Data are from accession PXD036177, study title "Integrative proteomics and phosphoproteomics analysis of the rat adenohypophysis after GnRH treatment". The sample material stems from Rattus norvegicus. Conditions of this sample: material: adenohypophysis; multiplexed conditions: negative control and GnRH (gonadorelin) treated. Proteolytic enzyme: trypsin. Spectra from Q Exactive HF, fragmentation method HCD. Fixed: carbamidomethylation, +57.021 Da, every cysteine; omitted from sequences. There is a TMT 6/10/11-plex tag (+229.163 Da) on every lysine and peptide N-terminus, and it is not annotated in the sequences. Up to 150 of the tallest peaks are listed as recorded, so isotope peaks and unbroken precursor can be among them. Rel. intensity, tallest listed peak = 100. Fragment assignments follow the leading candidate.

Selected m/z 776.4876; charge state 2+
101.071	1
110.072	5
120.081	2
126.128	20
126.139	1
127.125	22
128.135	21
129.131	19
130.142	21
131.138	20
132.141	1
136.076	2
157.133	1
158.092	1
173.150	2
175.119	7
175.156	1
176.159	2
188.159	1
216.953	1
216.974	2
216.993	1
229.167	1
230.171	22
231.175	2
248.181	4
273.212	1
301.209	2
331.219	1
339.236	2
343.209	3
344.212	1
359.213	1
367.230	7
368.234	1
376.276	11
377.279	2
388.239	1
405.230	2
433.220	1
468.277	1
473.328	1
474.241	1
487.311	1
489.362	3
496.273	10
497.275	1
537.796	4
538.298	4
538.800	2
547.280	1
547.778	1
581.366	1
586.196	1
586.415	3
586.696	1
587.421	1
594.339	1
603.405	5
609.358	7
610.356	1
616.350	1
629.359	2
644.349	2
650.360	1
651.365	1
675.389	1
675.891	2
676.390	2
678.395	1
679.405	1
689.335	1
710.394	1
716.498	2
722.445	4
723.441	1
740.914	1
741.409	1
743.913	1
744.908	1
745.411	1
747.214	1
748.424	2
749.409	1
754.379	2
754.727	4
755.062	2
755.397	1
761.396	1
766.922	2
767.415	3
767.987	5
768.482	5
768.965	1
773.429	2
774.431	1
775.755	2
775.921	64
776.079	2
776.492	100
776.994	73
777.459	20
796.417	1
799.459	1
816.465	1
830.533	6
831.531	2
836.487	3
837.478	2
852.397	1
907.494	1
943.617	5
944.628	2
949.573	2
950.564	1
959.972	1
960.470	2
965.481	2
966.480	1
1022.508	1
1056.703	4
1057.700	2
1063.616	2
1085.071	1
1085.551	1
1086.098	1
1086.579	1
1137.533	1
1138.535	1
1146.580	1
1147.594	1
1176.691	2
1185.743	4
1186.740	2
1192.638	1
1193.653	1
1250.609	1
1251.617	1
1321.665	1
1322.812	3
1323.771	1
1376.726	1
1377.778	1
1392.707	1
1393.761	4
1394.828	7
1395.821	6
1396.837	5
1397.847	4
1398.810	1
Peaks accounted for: [(376.276, "y1 +K"), (489.362, "y2 +L"), (603.405, "y3 +N"), (716.498, "y4 +I"), (830.533, "y5 +N"), (943.617, "y6 +I"), (1056.703, "y7 +I"), (1185.743, "y8 +E"), (367.230, "b1 +H"), (496.273, "b2 +E"), (609.358, "b3 +I"), (722.445, "b4 +I"), (836.487, "b5 +N"), (949.573, "b6 +I"), (1063.616, "b7 +N"), (1176.691, "b8 +L"), (339.236, "a1"), (468.277, "a2"), (581.366, "a3"), (776.492, "prec^2"), (110.072, "H immonium"), (230.171, "intact tag"), (126.128, "reporter"), (127.125, "reporter"), (128.135, "reporter"), (129.131, "reporter"), (130.142, "reporter"), (131.138, "reporter"), (132.141, "reporter isotope"), (231.175, "intact tag isotope"), (368.234, "b1 isotope"), (377.279, "y1 isotope"), (497.275, "b2 isotope"), (610.356, "b3 isotope"), (776.994, "prec^2 isotope"), (831.531, "y5 isotope"), (944.628, "y6 isotope"), (1057.700, "y7 isotope"), (1186.740, "y8 isotope")]
ID: HEIININLK (99%)
Elemental formula: C65[13C]8H124N16[15N]2O18
Theoretical neutral mass: 1550.9550 Da
Explained intensity: 61%
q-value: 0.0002
Order not shown by the fragments: none
Likely also present: ASVESLSQDVMR (2+), giving y1 175.119, b2 388.239, y3 405.230, b3 487.311, b4 616.350, b6 816.465, y11 1250.609